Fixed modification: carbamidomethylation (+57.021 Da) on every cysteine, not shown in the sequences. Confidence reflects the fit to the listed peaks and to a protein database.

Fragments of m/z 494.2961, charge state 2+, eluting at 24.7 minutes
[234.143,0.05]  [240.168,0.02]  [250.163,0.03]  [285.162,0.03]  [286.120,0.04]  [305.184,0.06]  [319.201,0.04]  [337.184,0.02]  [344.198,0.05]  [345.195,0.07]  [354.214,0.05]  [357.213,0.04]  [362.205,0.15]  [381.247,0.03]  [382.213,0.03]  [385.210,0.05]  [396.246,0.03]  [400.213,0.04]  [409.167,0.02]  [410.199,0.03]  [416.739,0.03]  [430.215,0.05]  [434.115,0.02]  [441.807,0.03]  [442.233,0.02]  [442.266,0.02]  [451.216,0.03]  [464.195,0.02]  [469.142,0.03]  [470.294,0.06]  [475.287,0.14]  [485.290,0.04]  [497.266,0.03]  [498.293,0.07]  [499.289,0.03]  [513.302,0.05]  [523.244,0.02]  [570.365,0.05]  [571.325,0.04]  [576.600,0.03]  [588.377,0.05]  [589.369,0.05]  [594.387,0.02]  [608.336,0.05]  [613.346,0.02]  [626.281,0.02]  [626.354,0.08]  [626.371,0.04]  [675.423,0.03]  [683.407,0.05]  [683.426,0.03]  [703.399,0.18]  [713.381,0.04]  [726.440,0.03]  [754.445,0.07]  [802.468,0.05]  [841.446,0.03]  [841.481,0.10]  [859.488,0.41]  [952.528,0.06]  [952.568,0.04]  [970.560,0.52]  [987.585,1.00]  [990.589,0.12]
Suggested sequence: KGVDLLGASK
Assignment confidence: almost certain
Lower-ranked matches: -
Modified residues: none
Molecular formula: C43H78N12O14
Monoisotopic mass: 986.5760 Da
Share of listed intensity explained: 55%
Bonds covered: 9 of 9
Protein match: Heme:hemopexin-binding protein (CCNA_00639, A0A0H3C583)
Position in protein: 347-356
Protein's organism: Caulobacter vibrioides
Fragment ions:
| m/z | ion |
|---|---|
| 234.143 | y2 |
| 305.184 | y3 |
| 344.198 | y4-H2O |
| 362.205 | y4 |
| 382.213 | b4-H2O |
| 385.210 | int GVDL |
| 400.213 | b4 |
| 475.287 | y5 |
| 485.290 | p-H2O++ |
| 513.302 | b5 |
| 570.365 | y6-H2O |
| 588.377 | y6 |
| 683.407 | b7 |
| 703.399 | y7 |
| 754.445 | b8 |
| 802.468 | y8 |
| 841.481 | b9 |
| 859.488 | y9 |
| 987.585 | p |

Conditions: Sample species: Caulobacter vibrioides NA1000. Experimental condition: strain: NA1000; material: whole cells. Protease used: trypsin. Spectrometer: timsTOF Pro.